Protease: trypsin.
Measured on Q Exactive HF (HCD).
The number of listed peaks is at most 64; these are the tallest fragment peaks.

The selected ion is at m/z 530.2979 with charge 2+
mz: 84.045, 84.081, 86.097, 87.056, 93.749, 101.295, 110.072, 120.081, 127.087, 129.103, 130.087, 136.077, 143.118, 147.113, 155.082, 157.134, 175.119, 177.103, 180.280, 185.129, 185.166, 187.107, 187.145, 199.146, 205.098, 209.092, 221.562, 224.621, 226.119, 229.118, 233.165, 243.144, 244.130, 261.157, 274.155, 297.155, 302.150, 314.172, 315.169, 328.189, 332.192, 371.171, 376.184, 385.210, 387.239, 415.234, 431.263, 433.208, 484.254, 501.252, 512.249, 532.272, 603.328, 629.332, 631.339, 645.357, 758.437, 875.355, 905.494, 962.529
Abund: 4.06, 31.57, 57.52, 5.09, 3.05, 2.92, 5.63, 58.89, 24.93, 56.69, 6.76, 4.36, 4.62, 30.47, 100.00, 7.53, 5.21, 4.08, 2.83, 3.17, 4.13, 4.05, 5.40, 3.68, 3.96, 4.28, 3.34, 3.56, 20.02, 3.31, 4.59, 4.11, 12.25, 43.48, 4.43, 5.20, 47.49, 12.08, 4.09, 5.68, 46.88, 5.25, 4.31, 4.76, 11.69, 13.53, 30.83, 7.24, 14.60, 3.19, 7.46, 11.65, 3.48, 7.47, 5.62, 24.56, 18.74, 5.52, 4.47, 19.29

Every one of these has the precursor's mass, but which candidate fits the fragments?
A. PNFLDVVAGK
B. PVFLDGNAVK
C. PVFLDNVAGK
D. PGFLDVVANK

The peptide is PGFLDVVANK (D).

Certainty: high
Matched peaks: 84.081 (imm(K-NH3)); 86.097 (imm(L/I)); 87.056 (imm(N)); 120.081 (imm(F)); 127.087 (a2); 129.103 (y1-H2O); 130.087 (y1-NH3); 147.113 (y1); 155.082 (b2); 177.103 (internal GF-CO); 199.146 (internal VV); 205.098 (internal GF); 229.118 (internal LD); 243.144 (y2-H2O); 244.130 (y2-NH3); 261.157 (y2); 274.155 (a3); 302.150 (b3); 314.172 (y6-H2O++); 315.169 (y3-NH3); 328.189 (internal LDV); 332.192 (y3); 376.184 (internal FLD); 385.210 (internal DVVA); 387.239 (a4); 415.234 (b4); 431.263 (y4); 433.208 (internal GFLD); 512.249 (b5-H2O); 629.332 (b6); 645.357 (y6); 758.437 (y7); 905.494 (y8); 962.529 (y9)